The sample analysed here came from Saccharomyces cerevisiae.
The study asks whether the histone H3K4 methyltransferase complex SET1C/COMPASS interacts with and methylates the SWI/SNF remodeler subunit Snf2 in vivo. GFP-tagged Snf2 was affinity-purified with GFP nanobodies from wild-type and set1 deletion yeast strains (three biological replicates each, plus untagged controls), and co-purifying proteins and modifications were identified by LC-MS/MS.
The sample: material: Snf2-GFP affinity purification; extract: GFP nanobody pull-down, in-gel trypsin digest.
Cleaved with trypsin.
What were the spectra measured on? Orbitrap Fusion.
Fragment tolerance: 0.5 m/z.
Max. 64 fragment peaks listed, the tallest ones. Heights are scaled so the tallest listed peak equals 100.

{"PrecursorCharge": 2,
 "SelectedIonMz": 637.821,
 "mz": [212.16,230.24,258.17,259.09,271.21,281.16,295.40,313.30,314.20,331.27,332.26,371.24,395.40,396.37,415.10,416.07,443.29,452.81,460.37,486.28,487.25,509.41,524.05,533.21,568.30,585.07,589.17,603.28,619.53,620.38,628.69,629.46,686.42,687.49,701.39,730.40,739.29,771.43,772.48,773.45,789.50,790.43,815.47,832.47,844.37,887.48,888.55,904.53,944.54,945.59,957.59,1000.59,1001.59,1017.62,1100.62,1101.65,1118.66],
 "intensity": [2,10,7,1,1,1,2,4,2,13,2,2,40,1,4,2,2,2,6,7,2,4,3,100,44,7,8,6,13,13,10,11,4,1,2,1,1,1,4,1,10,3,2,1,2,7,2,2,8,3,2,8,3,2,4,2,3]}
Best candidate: (+57.02)-SLLDAEEERR
Estimated confidence: 70%
Identified fragments: 395.40 = y6++, 331.27 = y2, 628.69 = precursor-H2O++, 789.50 = y6, 230.24 = a2, 1000.59 = y8-NH3, 944.54 = b8, 486.28 = b4, 887.48 = y7-NH3, 258.17 = b2, 460.37 = y3, 1100.62 = b9, 509.41 = y8++, 772.48 = y6-NH3, 686.42 = b6, 313.30 = y2-H2O, 790.43 = y6 13C, 1001.59 = y8-NH3 13C, 945.59 = b8 13C, 701.39 = y5-NH3, 815.47 = b7, 888.55 = y7-NH3 13C, 1017.62 = y8, 1101.65 = b9 13C, 904.53 = y7, 487.25 = b4 13C, 687.49 = b6 13C, 773.45 = y6-NH3 13C